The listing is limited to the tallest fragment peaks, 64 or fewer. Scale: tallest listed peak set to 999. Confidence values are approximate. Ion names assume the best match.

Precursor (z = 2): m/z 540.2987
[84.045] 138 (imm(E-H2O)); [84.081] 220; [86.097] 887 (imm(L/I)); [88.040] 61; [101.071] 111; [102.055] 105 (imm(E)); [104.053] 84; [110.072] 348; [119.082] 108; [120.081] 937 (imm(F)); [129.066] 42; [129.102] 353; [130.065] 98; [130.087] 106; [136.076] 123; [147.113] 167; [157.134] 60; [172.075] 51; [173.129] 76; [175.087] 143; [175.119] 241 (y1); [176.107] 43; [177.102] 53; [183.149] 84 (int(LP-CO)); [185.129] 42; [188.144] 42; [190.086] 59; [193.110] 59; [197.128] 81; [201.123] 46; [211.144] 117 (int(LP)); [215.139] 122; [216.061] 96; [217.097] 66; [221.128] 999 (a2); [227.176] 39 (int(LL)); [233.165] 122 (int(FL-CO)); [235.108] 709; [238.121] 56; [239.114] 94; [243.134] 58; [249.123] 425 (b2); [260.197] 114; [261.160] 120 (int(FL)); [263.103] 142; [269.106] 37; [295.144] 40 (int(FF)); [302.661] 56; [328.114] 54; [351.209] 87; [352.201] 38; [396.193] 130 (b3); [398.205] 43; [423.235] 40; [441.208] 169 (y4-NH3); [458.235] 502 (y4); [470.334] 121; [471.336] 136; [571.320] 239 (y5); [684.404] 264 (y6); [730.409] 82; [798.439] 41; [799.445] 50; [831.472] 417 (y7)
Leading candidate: TFFLLPGER (99%)
Modified residues: none; Molecular formula: C52H78N12O13; Calculated monoisotopic mass: 1078.5811 Da; Share of listed intensity explained: 55%; Backbone bonds with an ion: 5 of 8; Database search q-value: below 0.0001; Neutral mass: 1078.583 Da

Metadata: Taxonomy: Echinococcus multilocularis. The sample: material: metacestode vesicle tissue; method: nanoLC C18, Q Exactive, data-dependent label-free. Proteins were proteolysed with trypsin. Fragmentation type: HCD.